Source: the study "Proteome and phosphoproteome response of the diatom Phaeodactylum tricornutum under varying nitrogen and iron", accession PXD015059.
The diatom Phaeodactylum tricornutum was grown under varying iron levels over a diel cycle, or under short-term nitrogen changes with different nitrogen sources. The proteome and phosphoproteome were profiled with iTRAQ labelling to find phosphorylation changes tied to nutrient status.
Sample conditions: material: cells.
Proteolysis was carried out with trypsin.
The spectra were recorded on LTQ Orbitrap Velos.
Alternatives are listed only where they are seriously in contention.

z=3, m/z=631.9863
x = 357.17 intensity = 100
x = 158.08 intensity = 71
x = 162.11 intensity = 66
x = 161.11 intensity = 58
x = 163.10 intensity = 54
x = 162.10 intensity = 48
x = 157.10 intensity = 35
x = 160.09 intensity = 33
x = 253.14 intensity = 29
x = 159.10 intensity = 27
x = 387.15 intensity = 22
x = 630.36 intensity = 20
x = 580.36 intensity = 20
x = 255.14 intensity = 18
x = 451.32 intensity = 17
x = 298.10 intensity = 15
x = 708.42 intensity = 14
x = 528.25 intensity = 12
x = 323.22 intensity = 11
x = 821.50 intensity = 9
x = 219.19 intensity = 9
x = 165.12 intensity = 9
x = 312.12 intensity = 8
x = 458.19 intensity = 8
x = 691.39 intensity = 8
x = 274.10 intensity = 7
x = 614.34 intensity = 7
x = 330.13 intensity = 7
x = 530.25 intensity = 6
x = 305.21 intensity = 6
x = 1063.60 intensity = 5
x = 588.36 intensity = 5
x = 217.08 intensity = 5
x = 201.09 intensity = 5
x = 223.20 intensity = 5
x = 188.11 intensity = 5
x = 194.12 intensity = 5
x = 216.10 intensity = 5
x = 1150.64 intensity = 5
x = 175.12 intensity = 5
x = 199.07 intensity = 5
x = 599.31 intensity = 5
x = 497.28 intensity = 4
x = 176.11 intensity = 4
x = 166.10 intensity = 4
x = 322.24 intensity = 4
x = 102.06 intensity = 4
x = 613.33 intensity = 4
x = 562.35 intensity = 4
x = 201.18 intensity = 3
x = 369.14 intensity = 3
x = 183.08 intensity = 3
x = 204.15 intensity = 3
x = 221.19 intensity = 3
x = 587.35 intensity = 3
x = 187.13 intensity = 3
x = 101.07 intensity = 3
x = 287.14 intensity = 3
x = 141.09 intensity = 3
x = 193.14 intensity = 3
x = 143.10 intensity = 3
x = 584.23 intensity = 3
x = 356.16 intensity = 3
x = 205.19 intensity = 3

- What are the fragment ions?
  451.32 y(1)+ +K[iTRAQ8plex]
580.36 y(2)+ +E
708.42 y(3)+ +Q
821.50 y(4)+ +L
1063.60 y(7)+ +GGQ
1150.64 y(8)+ +S
201.09 b(2)+ +[Acetyl]-AS
330.13 b(3)+ +E
387.15 b(4)+ +G
458.19 b(5)+ +A
562.35 y(2)-H2O+
691.39 y(3)-NH3+
183.08 b(2)-H2O+
312.12 b(3)-H2O+
369.14 b(4)-H2O+
584.23 b(7)-H2O+
101.07 Q immonium
102.06 E immonium
305.21 intact tag

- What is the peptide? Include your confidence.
    [Acetyl]-ASEGASGAASGGQLQEK[iTRAQ8plex]: confident

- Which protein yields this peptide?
  PSMD12/CSN4-like N-terminal domain-containing protein (PTTT1_LOCUS3990, A0A8J9SVG0), residues 2 to 18.

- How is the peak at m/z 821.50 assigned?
  m/z: 821.50 | Ion: y(4)+ | Description: the last 4 residues (LQEK), charge 1+

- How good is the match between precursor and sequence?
  The mass error is -0.6 ppm, as the calculated m/z is 631.9867.

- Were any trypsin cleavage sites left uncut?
  Count: 0.